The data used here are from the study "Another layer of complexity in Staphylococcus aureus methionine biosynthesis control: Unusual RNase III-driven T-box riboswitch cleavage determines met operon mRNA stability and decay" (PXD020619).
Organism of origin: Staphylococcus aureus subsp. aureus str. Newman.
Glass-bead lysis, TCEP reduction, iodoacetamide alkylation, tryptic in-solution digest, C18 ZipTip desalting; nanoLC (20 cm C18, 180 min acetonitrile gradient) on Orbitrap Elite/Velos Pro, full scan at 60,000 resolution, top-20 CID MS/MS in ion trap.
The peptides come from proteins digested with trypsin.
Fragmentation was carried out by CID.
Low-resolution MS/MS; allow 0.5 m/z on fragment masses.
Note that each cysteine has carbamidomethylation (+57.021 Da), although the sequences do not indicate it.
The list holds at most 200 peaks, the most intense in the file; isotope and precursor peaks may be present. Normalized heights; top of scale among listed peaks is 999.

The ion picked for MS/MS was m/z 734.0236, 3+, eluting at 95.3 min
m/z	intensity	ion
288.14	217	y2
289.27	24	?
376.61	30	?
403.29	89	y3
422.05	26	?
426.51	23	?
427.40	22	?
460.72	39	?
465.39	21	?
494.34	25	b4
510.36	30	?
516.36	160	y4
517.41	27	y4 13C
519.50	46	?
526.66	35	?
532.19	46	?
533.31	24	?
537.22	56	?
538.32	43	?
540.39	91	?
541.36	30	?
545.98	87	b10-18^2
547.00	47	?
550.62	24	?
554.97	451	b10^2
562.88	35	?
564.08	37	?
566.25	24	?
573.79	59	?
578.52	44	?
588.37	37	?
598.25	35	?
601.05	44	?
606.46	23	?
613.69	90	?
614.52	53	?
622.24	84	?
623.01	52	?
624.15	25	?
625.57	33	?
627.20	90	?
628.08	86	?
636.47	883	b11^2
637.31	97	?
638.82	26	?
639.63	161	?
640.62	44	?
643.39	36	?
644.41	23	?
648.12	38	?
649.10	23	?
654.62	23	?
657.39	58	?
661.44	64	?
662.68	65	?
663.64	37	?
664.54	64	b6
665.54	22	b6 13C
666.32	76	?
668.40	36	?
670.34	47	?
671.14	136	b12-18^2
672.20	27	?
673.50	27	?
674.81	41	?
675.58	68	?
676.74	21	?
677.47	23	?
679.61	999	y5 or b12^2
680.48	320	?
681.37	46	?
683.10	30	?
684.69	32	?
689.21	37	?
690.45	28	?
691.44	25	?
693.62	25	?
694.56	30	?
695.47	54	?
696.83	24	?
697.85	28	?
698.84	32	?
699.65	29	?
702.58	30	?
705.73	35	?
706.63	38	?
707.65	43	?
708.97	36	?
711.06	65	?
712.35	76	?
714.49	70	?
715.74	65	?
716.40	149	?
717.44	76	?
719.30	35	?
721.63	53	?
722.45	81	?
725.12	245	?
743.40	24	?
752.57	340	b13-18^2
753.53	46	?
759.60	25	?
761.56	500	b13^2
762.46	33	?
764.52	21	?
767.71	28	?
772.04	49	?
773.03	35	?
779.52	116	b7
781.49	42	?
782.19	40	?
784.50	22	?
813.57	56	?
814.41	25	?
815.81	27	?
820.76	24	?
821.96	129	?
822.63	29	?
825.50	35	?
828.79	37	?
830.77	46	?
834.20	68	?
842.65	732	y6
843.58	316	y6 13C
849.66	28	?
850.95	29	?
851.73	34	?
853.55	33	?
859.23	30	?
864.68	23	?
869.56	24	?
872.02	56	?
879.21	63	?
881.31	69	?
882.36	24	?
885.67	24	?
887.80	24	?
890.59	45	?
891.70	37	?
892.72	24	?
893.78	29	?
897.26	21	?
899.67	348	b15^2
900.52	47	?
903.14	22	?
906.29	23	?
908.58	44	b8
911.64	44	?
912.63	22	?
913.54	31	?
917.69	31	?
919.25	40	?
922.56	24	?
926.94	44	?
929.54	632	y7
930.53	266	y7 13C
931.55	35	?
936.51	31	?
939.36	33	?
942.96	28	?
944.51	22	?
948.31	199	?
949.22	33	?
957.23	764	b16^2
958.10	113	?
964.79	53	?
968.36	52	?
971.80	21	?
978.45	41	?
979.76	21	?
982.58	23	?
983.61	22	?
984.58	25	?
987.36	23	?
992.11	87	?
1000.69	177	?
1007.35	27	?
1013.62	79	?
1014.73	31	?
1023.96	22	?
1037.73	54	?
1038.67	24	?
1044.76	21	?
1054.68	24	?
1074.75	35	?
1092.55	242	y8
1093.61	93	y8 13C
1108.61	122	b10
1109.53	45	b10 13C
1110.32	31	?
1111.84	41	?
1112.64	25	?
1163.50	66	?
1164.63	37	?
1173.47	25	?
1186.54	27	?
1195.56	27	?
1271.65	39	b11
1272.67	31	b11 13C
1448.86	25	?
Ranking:
1) VKEHGLDEEAYSYYLDLR (confidence 99%)
Monoisotopic mass: 2199.0484 Da
Share of listed intensity explained: 50%
Bonds covered: 11 of 17
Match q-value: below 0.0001
Taxon: Staphylococcus aureus
Measured neutral mass: 2199.049 Da
Order not shown by the fragments: V1-H4, G5-L6, E9-A10, L17-R18